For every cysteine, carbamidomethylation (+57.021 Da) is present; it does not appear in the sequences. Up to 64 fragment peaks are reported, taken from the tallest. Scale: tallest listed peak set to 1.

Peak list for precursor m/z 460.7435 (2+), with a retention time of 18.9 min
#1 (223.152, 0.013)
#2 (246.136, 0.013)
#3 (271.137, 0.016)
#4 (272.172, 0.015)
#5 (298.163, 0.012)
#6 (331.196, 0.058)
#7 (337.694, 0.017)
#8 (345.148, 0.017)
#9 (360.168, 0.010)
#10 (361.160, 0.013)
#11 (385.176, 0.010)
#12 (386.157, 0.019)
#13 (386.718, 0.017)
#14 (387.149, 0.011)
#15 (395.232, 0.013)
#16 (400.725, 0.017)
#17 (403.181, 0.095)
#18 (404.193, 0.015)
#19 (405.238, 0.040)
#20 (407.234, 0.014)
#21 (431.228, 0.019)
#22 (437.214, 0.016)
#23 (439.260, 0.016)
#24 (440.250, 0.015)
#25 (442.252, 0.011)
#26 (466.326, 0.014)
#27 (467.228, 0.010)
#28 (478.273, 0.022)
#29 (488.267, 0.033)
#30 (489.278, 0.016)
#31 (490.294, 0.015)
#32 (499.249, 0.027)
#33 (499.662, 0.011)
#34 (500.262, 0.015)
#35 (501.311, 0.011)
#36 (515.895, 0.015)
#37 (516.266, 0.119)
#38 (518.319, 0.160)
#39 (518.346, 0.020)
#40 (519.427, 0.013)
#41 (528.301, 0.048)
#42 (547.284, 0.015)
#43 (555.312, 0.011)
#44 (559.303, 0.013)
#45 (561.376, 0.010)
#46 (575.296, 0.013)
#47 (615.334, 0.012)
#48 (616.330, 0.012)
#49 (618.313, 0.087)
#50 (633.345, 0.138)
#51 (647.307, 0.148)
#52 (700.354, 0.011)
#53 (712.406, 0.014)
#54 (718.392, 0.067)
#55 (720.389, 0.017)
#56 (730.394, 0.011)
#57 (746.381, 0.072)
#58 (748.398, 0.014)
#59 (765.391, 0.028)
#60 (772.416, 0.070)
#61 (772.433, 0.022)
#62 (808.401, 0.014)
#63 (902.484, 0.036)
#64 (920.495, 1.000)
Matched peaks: 405.24: y3 +MVR, 518.32: y4 +I, 633.35: y5 +D, 395.23: y6^2 +R, 403.18: b3 +MRD, 516.27: b4 +I, 647.31: b5 +M, 746.38: b6 +V, 615.33: y5-18, 772.42: y6-17, 386.72: y6-17^2, 386.16: b3-17, 920.50: parent
Peptide: MRDIMVR (99%)
Modifications: none; Molecular formula: C37H69N13O10S2; Calculated mass: 919.4732 Da; Error: -0.8 ppm; Intensity explained: 66%; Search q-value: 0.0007; Precursor neutral mass: 919.472 Da; Stretches of unproven order: none

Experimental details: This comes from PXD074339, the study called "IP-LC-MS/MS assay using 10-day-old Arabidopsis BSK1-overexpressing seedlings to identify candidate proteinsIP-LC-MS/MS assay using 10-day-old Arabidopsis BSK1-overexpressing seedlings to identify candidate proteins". Organism of origin: Arabidopsis thaliana. Sample details: material: seedlings; time: 10 days; extract: anti-GFP immunoprecipitation. The proteins were cleaved with trypsin. Peptides were fragmented with CID and the spectra were recorded on timsTOF Pro.